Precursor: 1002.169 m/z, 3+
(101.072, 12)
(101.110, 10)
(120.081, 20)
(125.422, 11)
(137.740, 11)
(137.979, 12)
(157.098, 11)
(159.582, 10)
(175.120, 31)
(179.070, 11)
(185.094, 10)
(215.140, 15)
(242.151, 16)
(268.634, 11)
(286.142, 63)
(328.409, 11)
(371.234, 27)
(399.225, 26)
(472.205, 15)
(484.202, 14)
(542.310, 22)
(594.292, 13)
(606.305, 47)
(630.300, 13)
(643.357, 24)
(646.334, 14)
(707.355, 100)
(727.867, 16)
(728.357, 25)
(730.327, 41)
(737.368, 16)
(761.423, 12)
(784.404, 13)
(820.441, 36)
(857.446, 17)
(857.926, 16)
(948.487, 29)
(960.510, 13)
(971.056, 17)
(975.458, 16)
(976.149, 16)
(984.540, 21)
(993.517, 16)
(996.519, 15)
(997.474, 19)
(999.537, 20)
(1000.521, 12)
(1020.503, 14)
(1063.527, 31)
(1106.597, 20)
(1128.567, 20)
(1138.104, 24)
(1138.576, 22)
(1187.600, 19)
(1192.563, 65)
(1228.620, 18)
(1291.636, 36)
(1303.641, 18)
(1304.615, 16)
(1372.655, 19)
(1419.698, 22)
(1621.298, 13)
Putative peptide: VGEISEDPSTKDLTLQVEDQLTGNIM(+15.99)R - 99%
Modifications: oxidation on M26
Explained intensity: 62%
Bonds covered: 14 of 26
Source protein: CoB--CoM heterodisulfide reductase iron-sulfur subunit A 2 (DEACI_0456, A0A8S0XUX4)
Protein positions: 314-340
Residues whose order the peaks leave open: V1-G2, S5-D7, P8-L15, N24-M26
Fragment annotation: 707.355 [y6] | 1192.563 [y10] | 286.142 [b3] | 606.305 [y5] | 730.327 [b7] | 1291.636 [y11] | 820.441 [y7] | 175.120 [y1] | 1063.527 [y9] | 948.487 [y8] | 371.234 [a4] | 399.225 [b4] | 728.357 [b14-NH3(2+)] | 643.357 [y6-CH4SO] | 1419.698 [y12] | 542.310 [y5-CH4SO] | 1128.567 [y10-CH4SO] | 1228.620 [b23(2+)] | 1303.641 [y23(2+)] | 857.446 [b16(2+)] | 727.867 [b14-H2O(2+)] | 242.151 [int. LQ] | 215.140 [int. LT] | 472.205 [int. QVED] | 1020.503 [b19-NH3(2+)] | 784.404 [b15-H2O(2+)] | 101.072 [immonium Q] | 157.098 [b2] | 185.094 [int. PS]

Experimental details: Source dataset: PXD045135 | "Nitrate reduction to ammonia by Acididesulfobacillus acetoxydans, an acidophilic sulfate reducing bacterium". Derived from Acididesulfobacillus acetoxydans. Digestion enzyme: trypsin. Spectra were recorded on Orbitrap Exploris 480 using HCD fragmentation.